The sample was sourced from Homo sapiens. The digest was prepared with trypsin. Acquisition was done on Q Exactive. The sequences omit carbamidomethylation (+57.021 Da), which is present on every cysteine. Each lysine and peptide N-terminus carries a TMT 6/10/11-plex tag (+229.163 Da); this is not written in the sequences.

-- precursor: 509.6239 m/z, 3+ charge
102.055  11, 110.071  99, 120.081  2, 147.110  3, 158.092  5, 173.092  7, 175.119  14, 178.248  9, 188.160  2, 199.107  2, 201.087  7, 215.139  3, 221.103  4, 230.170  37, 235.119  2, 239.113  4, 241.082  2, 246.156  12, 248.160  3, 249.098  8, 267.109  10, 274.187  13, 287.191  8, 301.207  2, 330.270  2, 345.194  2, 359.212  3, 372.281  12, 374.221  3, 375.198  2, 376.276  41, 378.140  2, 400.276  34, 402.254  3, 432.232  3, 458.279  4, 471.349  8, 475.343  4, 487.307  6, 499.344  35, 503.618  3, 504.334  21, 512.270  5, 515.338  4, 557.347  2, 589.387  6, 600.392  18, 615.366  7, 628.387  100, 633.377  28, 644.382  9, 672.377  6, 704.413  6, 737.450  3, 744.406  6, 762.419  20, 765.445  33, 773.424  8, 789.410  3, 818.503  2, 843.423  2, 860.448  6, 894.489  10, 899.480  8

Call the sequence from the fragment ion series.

The neutral mass is 1525.850 Da for the 3+ precursor at m/z 509.6239.

y series | from C-terminus | start H2O + H+ (19.018):
y1 376.276: +357.258 = K(+229.16)
y2 504.334: +128.058 = Q
y3 633.377: +129.043 = E
y4 762.419: +129.042 = E
y5 899.480: +137.061 = H
Step from the final y ion to the whole peptide (MH+): 627.38 = a stretch of undetermined residues

The b series goes from the N-terminus, and its starting value is a proton (1.007):
b1 287.191: +286.184 = G with the terminal +229.16
b2 400.276: +113.085 = L/I
b3 499.344: +99.068 = V
b4 628.387: +129.043 = E
b5 765.445: +137.058 = H
b6 894.489: +129.044 = E
Taking water and the last b ion from MH+ leaves 614.36 = a stretch of undetermined residues

The peptide assignment is GIVEHEEQK, for which the calculated mass is 1525.851 Da. The masses do not tell L from I, so that choice is not read from the ladders.

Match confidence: 99%
Explained peaks: 102.06 E immonium, 110.07 H immonium, 230.17 intact tag, 239.11 internal EH-CO, 249.10 internal EH-H2O, 267.11 internal EH, 287.19 b1+, 372.28 a2+, 374.22 b5-H2O++, 376.28 y1+, 400.28 b2+, 471.35 a3+, 487.31 y2-NH3+, 499.34 b3+, 503.62 precursor-H2O+++, 504.33 y2+, 512.27 b7++, 600.39 a4+, 615.37 y3-H2O+, 628.39 b4+, 633.38 y3+, 737.45 a5+, 744.41 y4-H2O+, 762.42 y4+, 765.45 b5+, 894.49 b6+, 899.48 y5+